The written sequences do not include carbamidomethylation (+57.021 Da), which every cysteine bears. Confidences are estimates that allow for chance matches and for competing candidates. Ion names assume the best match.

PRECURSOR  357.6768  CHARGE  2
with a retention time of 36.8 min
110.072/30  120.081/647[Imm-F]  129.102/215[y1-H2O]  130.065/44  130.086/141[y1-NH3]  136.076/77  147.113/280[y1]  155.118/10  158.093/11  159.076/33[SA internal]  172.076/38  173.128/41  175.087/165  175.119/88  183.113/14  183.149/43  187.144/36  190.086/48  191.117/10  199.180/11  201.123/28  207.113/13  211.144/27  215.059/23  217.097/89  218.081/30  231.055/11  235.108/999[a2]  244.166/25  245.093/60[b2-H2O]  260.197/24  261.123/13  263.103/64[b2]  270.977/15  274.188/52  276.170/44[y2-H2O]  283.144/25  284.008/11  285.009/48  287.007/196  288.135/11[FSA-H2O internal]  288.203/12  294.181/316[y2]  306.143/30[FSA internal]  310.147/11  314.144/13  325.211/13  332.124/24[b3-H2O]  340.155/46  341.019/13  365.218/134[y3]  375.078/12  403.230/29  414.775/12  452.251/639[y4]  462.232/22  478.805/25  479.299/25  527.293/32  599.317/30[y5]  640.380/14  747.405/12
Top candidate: DFSAFK
Conf.: 99%
Close rivals: none close
Mods: none
Theoretical neutral mass: 713.3384 Da
Intensity explained: 70%
Stretches of unproven order: none

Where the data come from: Species sampled: Homo sapiens. Fragmentation | HCD.